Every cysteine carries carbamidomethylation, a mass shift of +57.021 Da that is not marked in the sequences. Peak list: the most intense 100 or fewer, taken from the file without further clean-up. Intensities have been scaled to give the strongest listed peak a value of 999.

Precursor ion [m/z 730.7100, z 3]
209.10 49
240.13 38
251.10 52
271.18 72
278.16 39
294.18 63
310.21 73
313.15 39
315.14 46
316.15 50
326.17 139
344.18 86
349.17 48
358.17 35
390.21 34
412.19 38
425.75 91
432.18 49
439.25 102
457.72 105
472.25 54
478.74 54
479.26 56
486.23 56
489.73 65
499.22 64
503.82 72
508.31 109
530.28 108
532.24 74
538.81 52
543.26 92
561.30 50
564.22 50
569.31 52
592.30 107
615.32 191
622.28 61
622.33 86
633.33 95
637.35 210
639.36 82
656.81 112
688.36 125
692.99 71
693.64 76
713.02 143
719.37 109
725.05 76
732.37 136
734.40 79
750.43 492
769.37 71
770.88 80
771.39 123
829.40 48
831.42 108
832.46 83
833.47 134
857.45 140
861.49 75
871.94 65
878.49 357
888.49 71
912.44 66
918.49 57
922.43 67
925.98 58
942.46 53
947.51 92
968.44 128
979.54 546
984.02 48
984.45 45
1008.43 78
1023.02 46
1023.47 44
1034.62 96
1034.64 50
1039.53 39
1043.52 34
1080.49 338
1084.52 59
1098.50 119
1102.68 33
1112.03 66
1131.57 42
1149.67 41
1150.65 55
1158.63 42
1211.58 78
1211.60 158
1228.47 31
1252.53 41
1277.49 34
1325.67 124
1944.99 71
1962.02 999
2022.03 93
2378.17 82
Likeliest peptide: EVFTRFCTGLTQIETLFK
ID confidence: 0.99
Other contenders: none found
Error: -5.0 ppm | Explained intensity: 46% | Backbone bonds with an ion: 11 of 17 | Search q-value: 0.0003 | Protein match: Creatine kinase B-type (Ckb, Q04447) | Location: 248-265 | Organism: Mus musculus | Precursor neutral mass: 2189.108 Da
Interpreted peaks:
- 294.18: y(2)
- 326.17: int IET-H2O
- 344.18: int IET
- 358.17: b(3)-H2O
- 508.31: y(4)
- 615.32: b(5)-H2O
- 633.33: b(5)
- 637.35: y(5)
- 656.81: b(11)²⁺
- 725.05: parent-NH3³⁺
- 750.43: y(6)
- 770.88: y(13)-NH3²⁺
- 857.45: y(14)²⁺
- 861.49: y(7)-NH3
- 878.49: y(7)
- 922.43: b(7)-H2O
- 979.54: y(8)
- 1023.47: b(8)-H2O
- 1080.49: b(9)-H2O
- 1098.50: b(9)
- 1149.67: y(10)
- 1211.58: b(10)
- 1944.99: y(16)-NH3
- 1962.02: y(16)

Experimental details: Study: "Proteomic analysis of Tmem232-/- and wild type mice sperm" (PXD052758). The sample derives from Mus musculus. Experimental condition: material: sperm from caudal epididymis; time: 8 weeks old; multiplexed genotypes: Tmem232 knockout and wild type. The digest was prepared with trypsin. Instrument of acquisition: timsTOF Pro. Peaks come from MaxQuant's processed lists, in which most multiply charged fragments are given as 1+.